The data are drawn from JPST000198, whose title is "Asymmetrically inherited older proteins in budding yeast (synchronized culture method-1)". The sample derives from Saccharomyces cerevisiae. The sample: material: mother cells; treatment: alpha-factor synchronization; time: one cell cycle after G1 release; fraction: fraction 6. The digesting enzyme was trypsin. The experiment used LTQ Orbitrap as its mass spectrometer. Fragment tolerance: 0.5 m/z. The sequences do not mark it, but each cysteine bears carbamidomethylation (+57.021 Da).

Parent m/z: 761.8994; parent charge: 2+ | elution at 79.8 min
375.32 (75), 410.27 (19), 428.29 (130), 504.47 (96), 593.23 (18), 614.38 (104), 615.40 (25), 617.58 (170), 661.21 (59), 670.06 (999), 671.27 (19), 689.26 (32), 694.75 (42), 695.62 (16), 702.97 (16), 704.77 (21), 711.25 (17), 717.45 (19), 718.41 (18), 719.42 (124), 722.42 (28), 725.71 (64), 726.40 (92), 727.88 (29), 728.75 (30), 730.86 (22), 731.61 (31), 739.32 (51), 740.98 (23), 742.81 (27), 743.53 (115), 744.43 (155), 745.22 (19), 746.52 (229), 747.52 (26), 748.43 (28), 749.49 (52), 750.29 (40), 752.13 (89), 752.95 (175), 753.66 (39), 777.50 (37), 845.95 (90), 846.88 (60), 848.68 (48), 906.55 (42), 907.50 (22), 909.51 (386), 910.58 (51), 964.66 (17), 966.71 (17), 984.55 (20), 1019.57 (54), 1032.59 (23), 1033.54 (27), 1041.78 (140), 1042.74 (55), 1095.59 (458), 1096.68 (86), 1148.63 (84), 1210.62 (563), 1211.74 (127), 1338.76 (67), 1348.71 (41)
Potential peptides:
1. AIKDWYEIESIR | 99%
Mods: none; Elemental formula: C70H107N17O21; Calculated mass: 1521.7827 Da; Mass error: +1.0 ppm; Intensity explained: 71%; Cleavages seen: 10 of 11; Protein: Uncharacterized peptidase YFR006W (YFR006W, P43590)
Labelled peaks:
| m/z | ion |
|---|---|
| 375.32 | y3 |
| 410.27 | b4-H2O |
| 428.29 | b4 |
| 504.47 | y4 |
| 614.38 | b5 |
| 615.40 | b5 M+1 |
| 617.58 | y5 |
| 670.06 | y10²⁺ |
| 726.40 | y11²⁺ |
| 746.52 | y6 |
| 747.52 | y6 M+1 |
| 749.49 | a6 |
| 752.95 | prec-H2O²⁺ |
| 777.50 | b6 |
| 906.55 | b7 |
| 907.50 | b7 M+1 |
| 909.51 | y7 |
| 910.58 | y7 M+1 |
| 1019.57 | b8 |
| 1095.59 | y8 |
| 1096.68 | y8 M+1 |
| 1148.63 | b9 |
| 1210.62 | y9 |
| 1211.74 | y9 M+1 |
| 1338.76 | y10 |
| 1348.71 | b11 |